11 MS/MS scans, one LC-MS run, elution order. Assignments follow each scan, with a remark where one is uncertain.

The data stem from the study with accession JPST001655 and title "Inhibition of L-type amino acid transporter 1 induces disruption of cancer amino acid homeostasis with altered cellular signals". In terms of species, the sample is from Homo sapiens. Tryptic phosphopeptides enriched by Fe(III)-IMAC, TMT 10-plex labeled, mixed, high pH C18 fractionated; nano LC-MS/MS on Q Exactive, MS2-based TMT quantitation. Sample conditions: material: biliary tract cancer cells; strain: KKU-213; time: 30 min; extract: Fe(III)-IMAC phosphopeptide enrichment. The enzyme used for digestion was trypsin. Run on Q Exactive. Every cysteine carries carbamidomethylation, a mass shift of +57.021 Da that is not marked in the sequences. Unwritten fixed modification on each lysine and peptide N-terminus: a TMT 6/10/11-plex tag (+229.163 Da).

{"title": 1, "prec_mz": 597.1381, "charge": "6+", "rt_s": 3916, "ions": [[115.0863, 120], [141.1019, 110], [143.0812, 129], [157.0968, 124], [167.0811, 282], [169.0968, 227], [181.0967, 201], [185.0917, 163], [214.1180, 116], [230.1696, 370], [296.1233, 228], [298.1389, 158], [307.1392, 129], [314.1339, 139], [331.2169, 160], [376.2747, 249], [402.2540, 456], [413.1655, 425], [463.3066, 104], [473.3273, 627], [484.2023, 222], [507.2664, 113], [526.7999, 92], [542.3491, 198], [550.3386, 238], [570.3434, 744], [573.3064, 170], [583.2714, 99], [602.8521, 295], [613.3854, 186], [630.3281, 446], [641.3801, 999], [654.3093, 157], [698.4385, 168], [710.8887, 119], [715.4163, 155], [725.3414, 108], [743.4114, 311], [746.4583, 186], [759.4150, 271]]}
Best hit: TAPAAPAEDAVAAAAAAPSEPSEPSRPS(ph)PQPK (confidence 0.70) / TAPAAPAEDAVAAAAAAPSEPSEPS(ph)RPSPQPK (confidence 0.20)
These differ only in where the modification sits.
Fragment annotation, assuming the first: 115.0863 int. AA-CO, 141.1019 int. AP-CO, 143.0812 int. AA, 157.0968 int. PS-CO, 167.0811 int. PS-H2O, 169.0968 int. AP, 185.0917 int. PS, 214.1180 int. AAA, 230.1696 tag ion, 296.1233 int. PSE-H2O, 298.1389 int. PAE, 314.1339 int. PSE, 331.2169 b(1)+, 376.2747 y(1)+, 402.2540 b(2)+, 413.1655 int. PAED, 473.3273 y(2)+, 484.2023 int. PAEDA, 542.3491 a(4)+, 570.3434 b(4)+, 583.2714 int. PAEDAV, 602.8521 y(9)-H3PO4++, 613.3854 a(5)+, 641.3801 b(5)+, 698.4385 y(4)+, 710.8887 y(11)-H3PO4++, 759.4150 y(12)-H3PO4++

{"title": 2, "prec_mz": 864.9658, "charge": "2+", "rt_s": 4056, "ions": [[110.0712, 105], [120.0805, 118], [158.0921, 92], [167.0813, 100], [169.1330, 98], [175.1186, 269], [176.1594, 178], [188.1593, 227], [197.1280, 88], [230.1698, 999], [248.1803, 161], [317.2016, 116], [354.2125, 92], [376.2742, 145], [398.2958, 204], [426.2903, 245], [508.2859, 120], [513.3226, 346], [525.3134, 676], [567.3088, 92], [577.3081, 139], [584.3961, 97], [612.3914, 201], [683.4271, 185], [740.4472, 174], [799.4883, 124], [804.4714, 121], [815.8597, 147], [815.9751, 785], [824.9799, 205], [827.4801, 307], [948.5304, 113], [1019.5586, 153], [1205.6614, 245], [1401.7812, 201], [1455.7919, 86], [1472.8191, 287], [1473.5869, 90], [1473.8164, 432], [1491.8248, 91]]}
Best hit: PVSVAGSPLS(ph)PGPVR (confidence 0.98)
Fragment annotation: 158.0921 y(1)-NH3+, 169.1330 int. PV-CO, 175.1186 y(1)+, 197.1280 int. PV, 230.1698 tag ion, 354.2125 y(3)-NH3+, 398.2958 a(2)+, 426.2903 b(2)+, 508.2859 y(5)-NH3+, 513.3226 b(3)+, 525.3134 y(5)+, 584.3961 a(4)+, 612.3914 b(4)+, 683.4271 b(5)+, 740.4472 b(6)+, 799.4883 a(7)+, 804.4714 y(8)-H3PO4+, 815.9751 p-H3PO4++, 827.4801 b(7)+, 948.5304 y(10)-H3PO4+, 1019.5586 y(11)-H3PO4+, 1205.6614 y(13)-H3PO4+

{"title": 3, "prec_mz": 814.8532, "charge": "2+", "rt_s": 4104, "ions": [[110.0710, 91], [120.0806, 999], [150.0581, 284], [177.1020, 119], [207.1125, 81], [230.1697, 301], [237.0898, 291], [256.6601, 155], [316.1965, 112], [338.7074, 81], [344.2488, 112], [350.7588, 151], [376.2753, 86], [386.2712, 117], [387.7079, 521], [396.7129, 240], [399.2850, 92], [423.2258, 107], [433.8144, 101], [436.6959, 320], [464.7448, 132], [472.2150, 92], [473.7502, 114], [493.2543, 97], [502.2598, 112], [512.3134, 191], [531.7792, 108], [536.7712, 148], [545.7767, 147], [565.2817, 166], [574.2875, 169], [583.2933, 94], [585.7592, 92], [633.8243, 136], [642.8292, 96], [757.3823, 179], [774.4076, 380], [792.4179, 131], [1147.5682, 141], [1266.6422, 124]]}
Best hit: RGS(ph)FDATGSGFSM (confidence 0.75)
Fragment annotation: 120.0806 imm. F, 150.0581 y(1)+, 230.1697 tag ion, 237.0898 y(2)+, 386.2712 b(1)+, 423.2258 b(6)-H3PO4++, 472.2150 b(6)++, 473.7502 b(7)-H3PO4++, 502.2598 b(8)-H3PO4++, 512.3134 b(3)-H3PO4+, 545.7767 b(9)-H3PO4++, 574.2875 b(10)-H3PO4++, 585.7592 b(9)-H2O++, 774.4076 b(5)-H3PO4+, 1147.5682 b(10)-H3PO4+

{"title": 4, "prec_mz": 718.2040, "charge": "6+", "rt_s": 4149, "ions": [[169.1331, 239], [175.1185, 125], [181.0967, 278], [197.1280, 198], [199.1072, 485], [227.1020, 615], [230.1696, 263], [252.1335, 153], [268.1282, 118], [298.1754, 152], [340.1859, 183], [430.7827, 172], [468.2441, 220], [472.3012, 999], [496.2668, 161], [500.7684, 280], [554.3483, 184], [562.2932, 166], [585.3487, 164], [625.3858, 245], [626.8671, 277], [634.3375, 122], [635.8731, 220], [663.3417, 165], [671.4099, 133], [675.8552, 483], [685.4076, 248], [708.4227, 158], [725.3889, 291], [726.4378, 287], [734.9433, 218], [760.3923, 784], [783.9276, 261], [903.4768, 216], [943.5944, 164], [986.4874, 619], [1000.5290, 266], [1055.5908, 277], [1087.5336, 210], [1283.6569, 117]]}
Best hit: SSVKT(ph)PETVVPTAPELQPSTSTDQPVTPEPTSQATR isolated at M+2 (confidence 0.75)
Fragment annotation: 169.1331 int. VP-CO, 175.1185 y(1)+, 181.0967 int. PT-H2O, 197.1280 int. VP, 199.1072 int. PT, 227.1020 int. PE, 230.1696 tag ion, 298.1754 int. VPT, 340.1859 int. PEL, 430.7827 b(4)++, 468.2441 int. PELQ, 472.3012 b(5)-H3PO4++, 562.2932 y(5)+, 585.3487 b(7)-H3PO4++, 634.3375 b(7)++, 635.8731 b(8)-H3PO4++, 663.3417 y(6)+, 675.8552 b(8)-H2O++, 685.4076 b(9)-H3PO4++, 725.3889 b(9)-H2O++, 734.9433 b(10)-H3PO4++, 760.3923 y(7)+, 783.9276 b(10)++, 943.5944 b(5)-H3PO4+, 986.4874 y(9)+, 1087.5336 y(10)+, 1283.6569 y(12)+

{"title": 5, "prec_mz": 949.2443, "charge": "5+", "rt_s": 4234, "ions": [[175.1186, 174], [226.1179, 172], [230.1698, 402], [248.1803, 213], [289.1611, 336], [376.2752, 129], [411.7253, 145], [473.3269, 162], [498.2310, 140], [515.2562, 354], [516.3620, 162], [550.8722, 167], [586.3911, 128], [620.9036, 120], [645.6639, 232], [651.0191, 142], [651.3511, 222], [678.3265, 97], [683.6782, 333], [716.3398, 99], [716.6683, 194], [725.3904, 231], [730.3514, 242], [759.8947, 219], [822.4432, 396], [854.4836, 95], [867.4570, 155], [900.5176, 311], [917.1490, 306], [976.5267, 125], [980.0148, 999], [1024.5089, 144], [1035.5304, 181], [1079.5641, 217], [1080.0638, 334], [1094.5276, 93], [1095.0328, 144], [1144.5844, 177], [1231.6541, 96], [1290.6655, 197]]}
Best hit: SKKS(ph)AS(ph)S(ph)ES(ph)EAENLEAQPQSTVRPEEIPPIPENR (confidence 0.45) / S(ph)KKSAS(ph)S(ph)ES(ph)EAENLEAQPQSTVRPEEIPPIPENR (confidence 0.25) / S(ph)KKS(ph)AS(ph)SES(ph)EAENLEAQPQSTVRPEEIPPIPENR (confidence 0.05)
These differ only in where the modification sits.
Fragment annotation, assuming the first: 175.1186 y(1)+, 226.1179 int. QP, 230.1698 tag ion, 289.1611 y(2)+, 411.7253 y(7)++, 498.2310 y(4)-NH3+, 515.2562 y(4)+, 516.3620 b(3)++, 550.8722 b(4)-H3PO4++, 586.3911 b(5)-H3PO4++, 725.3904 y(6)+, 822.4432 y(7)+, 867.4570 y(15)++, 980.0148 y(17)++, 1035.5304 y(18)-NH3++, 1079.5641 y(19)++, 1080.0638 y(19)++ iso1, 1290.6655 y(11)+

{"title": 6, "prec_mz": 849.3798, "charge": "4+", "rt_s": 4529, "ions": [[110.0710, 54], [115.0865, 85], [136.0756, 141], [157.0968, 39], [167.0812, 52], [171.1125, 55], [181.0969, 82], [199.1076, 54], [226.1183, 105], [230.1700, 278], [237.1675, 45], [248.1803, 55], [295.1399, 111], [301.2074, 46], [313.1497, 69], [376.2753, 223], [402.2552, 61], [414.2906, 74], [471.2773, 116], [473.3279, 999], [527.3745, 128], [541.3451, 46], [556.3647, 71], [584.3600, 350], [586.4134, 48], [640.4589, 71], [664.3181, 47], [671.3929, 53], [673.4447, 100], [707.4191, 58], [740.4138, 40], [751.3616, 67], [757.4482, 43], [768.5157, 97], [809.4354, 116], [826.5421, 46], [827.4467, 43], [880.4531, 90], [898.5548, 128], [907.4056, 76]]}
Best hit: TAS(ph)ISS(ph)S(ph)PSEGTPTVGSYGCTPQSLPK (confidence 0.55) / TAS(ph)IS(ph)SS(ph)PSEGTPTVGSYGCTPQSLPK (confidence 0.10)
These differ only in where the modification sits.
Fragment annotation, assuming the first: 136.0756 imm. Y, 157.0968 int. VG, 171.1125 int. TP-CO, 181.0969 int. TP-H2O, 199.1076 int. TP, 226.1183 int. PQ, 230.1700 tag ion, 237.1675 y(2)++, 295.1399 int. PQS-H2O, 313.1497 int. PQS, 376.2753 y(1)+, 402.2552 b(2)+, 471.2773 b(3)-H3PO4+, 473.3279 y(2)+, 584.3600 b(4)-H3PO4+, 586.4134 y(3)+, 671.3929 b(5)-H3PO4+, 673.4447 y(4)+, 751.3616 b(5)-H2O+, 898.5548 y(6)+

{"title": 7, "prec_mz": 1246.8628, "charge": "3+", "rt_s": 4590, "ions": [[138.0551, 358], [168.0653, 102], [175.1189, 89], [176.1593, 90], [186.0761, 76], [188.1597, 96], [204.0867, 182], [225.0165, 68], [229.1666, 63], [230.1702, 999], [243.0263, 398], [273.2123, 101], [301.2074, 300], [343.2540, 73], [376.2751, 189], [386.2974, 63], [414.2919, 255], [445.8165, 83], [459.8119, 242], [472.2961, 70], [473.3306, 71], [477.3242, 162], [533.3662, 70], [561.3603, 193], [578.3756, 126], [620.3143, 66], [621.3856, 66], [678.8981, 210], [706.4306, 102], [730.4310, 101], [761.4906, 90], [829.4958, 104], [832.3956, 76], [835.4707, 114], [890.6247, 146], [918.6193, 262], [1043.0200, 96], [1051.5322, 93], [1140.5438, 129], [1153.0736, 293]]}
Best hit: ALFKPPEDS(ph)QDDES(ph)DS(ph)DAEEEQTTK (confidence 0.70)
Fragment annotation: 230.1702 tag ion, 273.2123 a(1)+, 301.2074 b(1)+, 376.2751 y(1)+, 386.2974 a(2)+, 414.2919 b(2)+, 459.8119 b(4)++, 477.3242 y(2)+, 533.3662 a(3)+, 561.3603 b(3)+, 578.3756 y(3)+, 621.3856 b(7)++, 678.8981 b(8)++, 706.4306 y(4)+, 835.4707 y(5)+, 890.6247 a(4)+, 918.6193 b(4)+

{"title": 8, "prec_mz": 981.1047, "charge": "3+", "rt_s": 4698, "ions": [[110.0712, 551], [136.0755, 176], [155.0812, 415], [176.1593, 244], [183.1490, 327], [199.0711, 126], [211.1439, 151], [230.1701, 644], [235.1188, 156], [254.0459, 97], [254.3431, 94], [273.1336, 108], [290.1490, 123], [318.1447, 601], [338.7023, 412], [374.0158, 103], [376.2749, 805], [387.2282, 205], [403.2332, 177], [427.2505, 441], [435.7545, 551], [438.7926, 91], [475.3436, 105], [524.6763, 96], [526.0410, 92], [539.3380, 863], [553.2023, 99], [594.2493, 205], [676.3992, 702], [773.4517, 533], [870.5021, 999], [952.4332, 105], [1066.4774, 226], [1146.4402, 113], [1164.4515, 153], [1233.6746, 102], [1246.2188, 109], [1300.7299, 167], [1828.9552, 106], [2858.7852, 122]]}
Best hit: S(ph)QS(ph)S(ph)SQGDNPLAPGYLPPHYK (confidence 0.35) / S(ph)QS(ph)SS(ph)QGDNPLAPGYLPPHYK (confidence 0.35) / S(ph)QSS(ph)S(ph)QGDNPLAPGYLPPHYK (confidence 0.15)
These differ only in where the modification sits.
Fragment annotation, assuming the first: 110.0712 imm. H, 136.0755 imm. Y, 155.0812 int. PG, 183.1490 int. PL-CO, 211.1439 int. PL, 230.1701 tag ion, 235.1188 int. PH, 318.1447 int. PGY, 338.7023 y(3)++, 376.2749 y(1)+, 387.2282 y(4)++, 427.2505 b(2)-H3PO4+, 435.7545 y(5)++, 539.3380 y(2)+, 594.2493 b(3)-H3PO4+, 676.3992 y(3)+, 773.4517 y(4)+, 870.5021 y(5)+, 1300.7299 y(9)+

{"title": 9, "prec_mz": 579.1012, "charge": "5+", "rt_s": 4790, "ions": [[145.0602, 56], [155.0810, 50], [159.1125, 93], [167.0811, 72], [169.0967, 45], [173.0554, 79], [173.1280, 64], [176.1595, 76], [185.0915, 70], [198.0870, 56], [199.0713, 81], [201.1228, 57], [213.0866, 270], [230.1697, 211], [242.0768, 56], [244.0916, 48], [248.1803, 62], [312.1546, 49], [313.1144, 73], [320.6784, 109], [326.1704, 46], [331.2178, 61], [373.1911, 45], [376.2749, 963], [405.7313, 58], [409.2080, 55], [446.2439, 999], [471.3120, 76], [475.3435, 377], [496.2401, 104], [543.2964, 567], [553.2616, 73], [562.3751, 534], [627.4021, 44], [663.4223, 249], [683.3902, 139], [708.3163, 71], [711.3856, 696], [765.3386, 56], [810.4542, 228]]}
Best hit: TDPPAVN(deam)GAS(ph)LGPSISEPDLTSVK (confidence 0.45) / TDPPAVNGAS(ph)LGPSISEPDLTSVK isolated at M+1 (confidence 0.25) / TDPPAVNGASLGPS(ph)ISEPDLTSVK isolated at M+1 (confidence 0.10) / TDPPAVNGASLGPSIS(ph)EPDLTSVK isolated at M+1 (confidence 0.10)
Fragment annotation, assuming the first: 145.0602 int. N(deam)G-CO, 155.0810 int. GP, 167.0811 int. PS-H2O, 169.0967 int. PA, 173.0554 int. N(deam)G, 173.1280 int. SI-CO, 185.0915 int. PS, 201.1228 int. SI, 213.0866 int. DP, 230.1697 tag ion, 244.0916 int. N(deam)GA, 326.1704 int. PDL, 331.2178 b(1)+, 376.2749 y(1)+, 446.2439 b(2)+, 475.3435 y(2)+, 543.2964 b(3)+, 562.3751 y(3)+, 663.4223 y(4)+, 683.3902 a(5)+, 711.3856 b(5)+, 810.4542 b(6)+

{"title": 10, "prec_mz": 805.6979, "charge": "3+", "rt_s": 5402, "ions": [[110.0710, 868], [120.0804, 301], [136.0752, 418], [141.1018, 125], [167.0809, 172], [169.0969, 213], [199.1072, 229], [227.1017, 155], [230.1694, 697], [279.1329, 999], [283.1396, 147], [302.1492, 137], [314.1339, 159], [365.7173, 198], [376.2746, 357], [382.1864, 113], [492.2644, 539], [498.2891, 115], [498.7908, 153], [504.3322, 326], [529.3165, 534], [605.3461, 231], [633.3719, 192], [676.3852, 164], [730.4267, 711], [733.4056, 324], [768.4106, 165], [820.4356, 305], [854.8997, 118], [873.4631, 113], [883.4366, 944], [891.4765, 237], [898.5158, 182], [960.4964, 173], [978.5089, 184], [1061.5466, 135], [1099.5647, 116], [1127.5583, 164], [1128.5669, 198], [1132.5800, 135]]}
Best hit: LADFGSASM(ox)AS(ph)PANSFVGTPY (confidence 0.60) / LADFGSASM(ox)ASPANSFVGT(ph)PY (confidence 0.15) / LADFGSASM(ox)ASPANS(ph)FVGTPY (confidence 0.10)
These differ only in where the modification sits.
Fragment annotation, assuming the first: 120.0804 imm. F, 136.0752 imm. Y, 230.1694 tag ion, 279.1329 y(2)+, 283.1396 int. PAN, 529.3165 b(3)+, 676.3852 b(4)+, 733.4056 b(5)+, 820.4356 b(6)+, 873.4631 b(7)-H2O+, 891.4765 b(7)+, 960.4964 b(8)-H2O+, 978.5089 b(8)+, 1061.5466 b(9)-CH4SO+, 1132.5800 b(10)-CH4SO+

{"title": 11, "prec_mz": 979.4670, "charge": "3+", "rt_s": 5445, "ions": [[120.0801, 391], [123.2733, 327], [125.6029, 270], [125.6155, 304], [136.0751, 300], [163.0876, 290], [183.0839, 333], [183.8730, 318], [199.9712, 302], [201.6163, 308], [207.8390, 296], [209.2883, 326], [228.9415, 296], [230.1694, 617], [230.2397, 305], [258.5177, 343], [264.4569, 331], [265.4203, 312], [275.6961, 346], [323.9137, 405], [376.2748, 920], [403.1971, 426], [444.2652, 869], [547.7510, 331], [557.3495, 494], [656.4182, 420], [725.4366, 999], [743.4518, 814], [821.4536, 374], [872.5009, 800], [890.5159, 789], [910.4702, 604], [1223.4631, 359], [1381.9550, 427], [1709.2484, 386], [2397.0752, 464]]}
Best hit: VDLVSFPSS(ph)PIMVDNDSSGTSDK isolated at M+1 (confidence 0.60) / VDLVSFPS(ph)SPIMVDN(deam)DSSGTSDK (confidence 0.20) / VDLVSFPS(ph)SPIMVDNDSSGTSDK isolated at M+1 (confidence 0.10)
Fragment annotation, assuming the first: 120.0801 imm. F, 230.1694 tag ion, 376.2748 y(1)+, 444.2652 b(2)+, 557.3495 b(3)+, 656.4182 b(4)+, 725.4366 b(5)-H2O+, 743.4518 b(5)+, 872.5009 b(6)-H2O+, 890.5159 b(6)+, 910.4702 y(7)+